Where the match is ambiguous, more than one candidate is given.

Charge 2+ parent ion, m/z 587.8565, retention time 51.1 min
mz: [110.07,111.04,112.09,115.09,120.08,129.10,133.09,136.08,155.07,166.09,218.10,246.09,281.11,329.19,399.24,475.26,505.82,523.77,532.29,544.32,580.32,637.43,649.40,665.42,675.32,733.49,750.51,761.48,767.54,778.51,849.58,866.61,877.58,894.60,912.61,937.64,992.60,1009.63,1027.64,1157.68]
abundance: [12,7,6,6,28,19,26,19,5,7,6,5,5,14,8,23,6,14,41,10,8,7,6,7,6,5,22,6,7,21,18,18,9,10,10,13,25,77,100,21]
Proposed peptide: KQRRLLVDF
ID confidence: 90%
Modified residues: none
Formula: C53H91N17O13
Calculated monoisotopic mass: 1173.6982 Da
Mass error: +0.2 ppm
Matched intensity: 35%
Bonds covered: 2 of 8
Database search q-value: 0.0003
Species: Homo sapiens
Precursor neutral mass: 1173.698 Da
Order not shown by the fragments: K1-V7
Annotation: 112.09 immonium R-NH3 | 120.08 immonium F | 166.09 y1 | 281.11 y2 | 475.26 y4-H2O | 665.42 b5-NH3 | 778.51 b6-NH3 | 866.61 a7 | 877.58 b7-NH3 | 894.60 b7 | 992.60 b8-NH3 | 1009.63 b8

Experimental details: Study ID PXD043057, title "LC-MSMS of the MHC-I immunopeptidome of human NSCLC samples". The sample material stems from Homo sapiens. Which protease was used? None; the peptides were measured undigested. Acquired on orbitrap.